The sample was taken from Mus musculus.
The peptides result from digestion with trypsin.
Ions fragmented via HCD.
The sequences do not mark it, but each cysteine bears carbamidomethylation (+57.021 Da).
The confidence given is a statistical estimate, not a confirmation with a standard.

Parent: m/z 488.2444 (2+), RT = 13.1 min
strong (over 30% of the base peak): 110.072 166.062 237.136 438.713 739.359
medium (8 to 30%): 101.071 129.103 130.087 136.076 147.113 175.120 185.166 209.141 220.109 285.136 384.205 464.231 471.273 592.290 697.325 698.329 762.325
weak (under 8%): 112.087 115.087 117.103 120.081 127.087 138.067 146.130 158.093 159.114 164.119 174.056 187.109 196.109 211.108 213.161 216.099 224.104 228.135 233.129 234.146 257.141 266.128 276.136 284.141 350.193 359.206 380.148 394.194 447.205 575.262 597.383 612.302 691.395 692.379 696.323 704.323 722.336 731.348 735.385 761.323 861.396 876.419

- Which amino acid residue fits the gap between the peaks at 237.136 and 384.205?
  Here the gap is 147.069, a match for phenylalanine (F) with its residue mass of 147.068.

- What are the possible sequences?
  #1 VHFQGTMR [99%]

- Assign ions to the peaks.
  739.359: y6; 110.072: Imm-H; 237.136: b2; 438.713: y7^2+; 592.290: y5; 175.120: y1; 209.141: a2; 464.231: y4; 285.136: internal HF; 384.205: b3; 101.071: Imm-Q; 224.104: y4-NH3^2+; 257.141: internal HF-CO; 120.081: Imm-F; 112.087: Imm-R-NH3; 158.093: y1-NH3; 575.262: y5-NH3; 876.419: y7; 722.336: y6-NH3; 447.205: y4-NH3; 276.136: internal FQ

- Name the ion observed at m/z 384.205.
  m/z 384.205 corresponds to b3, i.e. the first 3 residues (VHF), charge 1+.

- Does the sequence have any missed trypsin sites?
  No, none.